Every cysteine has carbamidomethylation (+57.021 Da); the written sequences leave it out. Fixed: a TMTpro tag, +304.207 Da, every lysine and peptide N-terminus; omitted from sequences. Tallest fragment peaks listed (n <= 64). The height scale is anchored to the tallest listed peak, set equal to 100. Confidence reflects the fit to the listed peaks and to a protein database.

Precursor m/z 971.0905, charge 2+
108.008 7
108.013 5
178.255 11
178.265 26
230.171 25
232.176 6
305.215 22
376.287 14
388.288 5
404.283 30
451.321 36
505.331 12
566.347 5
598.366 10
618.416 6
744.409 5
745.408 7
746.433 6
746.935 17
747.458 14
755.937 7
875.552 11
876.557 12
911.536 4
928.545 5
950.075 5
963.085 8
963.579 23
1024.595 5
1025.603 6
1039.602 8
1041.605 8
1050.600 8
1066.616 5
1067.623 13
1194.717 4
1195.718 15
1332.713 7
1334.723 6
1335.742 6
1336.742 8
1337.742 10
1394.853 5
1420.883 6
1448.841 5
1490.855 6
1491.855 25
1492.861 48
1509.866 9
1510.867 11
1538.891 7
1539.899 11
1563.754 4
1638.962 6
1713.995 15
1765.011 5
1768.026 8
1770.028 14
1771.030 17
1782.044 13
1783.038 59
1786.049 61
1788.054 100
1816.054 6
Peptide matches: {"VTLEYRPVIDK": "99%"}
PTMs: only the fixed ones
Elemental formula: C77[13C]14H151N17[15N]4O24
Precursor error: +3.7 ppm
Matched intensity: 20%
Cleavages seen: 7 of 10
Taxon: Mus musculus
Observed mass: 1940.166 Da
Order not fixed by the main ion series: Y5-R6, P7-I9
Identified fragments:
- y(1), 451.32
- y(2), 566.35
- y(5), 875.55
- y(7), 1194.72
- b(1), 404.28
- b(2), 505.33
- b(3), 618.42
- b(4), 747.46
- b(6), 1066.62
- b(10), 1490.86
- a(1), 376.29
- whole tag, 305.22
- y(5) isotope, 876.56

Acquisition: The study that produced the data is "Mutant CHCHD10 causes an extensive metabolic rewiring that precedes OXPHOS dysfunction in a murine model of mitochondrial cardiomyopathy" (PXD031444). This sample is of Mus musculus origin. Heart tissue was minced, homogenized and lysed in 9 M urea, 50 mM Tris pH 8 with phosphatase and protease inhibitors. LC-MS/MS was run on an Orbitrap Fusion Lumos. Sample details: material: heart. The peptides result from digestion with trypsin. The instrument was Orbitrap Fusion Lumos, and the fragmentation method was HCD.